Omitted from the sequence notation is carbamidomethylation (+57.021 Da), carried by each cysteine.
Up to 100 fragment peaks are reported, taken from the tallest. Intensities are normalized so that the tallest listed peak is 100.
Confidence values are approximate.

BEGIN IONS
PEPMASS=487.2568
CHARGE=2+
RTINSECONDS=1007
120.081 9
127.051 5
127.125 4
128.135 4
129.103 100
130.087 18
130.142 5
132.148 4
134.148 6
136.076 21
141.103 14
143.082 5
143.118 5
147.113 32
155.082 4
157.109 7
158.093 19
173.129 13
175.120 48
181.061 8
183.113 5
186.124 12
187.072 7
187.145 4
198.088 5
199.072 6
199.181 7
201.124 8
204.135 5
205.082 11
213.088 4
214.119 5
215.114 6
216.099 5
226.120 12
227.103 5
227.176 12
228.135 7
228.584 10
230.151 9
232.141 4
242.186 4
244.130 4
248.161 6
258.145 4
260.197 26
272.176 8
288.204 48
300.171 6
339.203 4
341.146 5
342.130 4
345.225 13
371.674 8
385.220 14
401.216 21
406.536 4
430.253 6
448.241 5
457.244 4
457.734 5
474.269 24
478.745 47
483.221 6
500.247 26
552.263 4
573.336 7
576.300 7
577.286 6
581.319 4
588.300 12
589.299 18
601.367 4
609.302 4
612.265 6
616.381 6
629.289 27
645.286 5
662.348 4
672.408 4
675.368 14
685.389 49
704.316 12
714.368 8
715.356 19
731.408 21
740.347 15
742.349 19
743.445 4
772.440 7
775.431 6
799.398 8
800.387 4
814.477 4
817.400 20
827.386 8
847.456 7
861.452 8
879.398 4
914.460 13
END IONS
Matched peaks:
175.12 → y1 +R
232.14 → y2 +G
345.23 → y3 +I
474.27 → y4 +E
589.30 → y5 +D
704.32 → y6 +D
817.40 → y7 +L
385.22 → b3 +RLD
500.25 → b4 +D
629.29 → b5 +E
799.40 → b7 +IG
157.11 → y1-H2O
158.09 → y1-NH3
215.11 → y2-NH3
457.24 → y4-NH3
800.39 → y7-NH3
483.22 → b4-NH3
612.27 → b5-NH3
478.75 → precursor-NH3++
Shortlist:
  RLDDEIGR [0.99]
Chemical formula: C39H68N14O15; Calculated monoisotopic mass: 972.4989 Da; Matched intensity: 27%; Bonds covered: 7 of 7; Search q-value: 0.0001; Organism: Homo sapiens; Residues whose order the peaks leave open: none

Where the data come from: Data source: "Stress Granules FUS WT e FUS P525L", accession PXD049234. The sample derives from Homo sapiens. Sample conditions: material: stress granule immunoprecipitate; genotype: FUS wild type; treatment: anti-GFP pull-down (GFP-G3BP1); stress: sodium arsenite 0.5 mM. Protein digestion was performed with trypsin. Mass spectrometer Orbitrap Exploris 480, fragmentation HCD.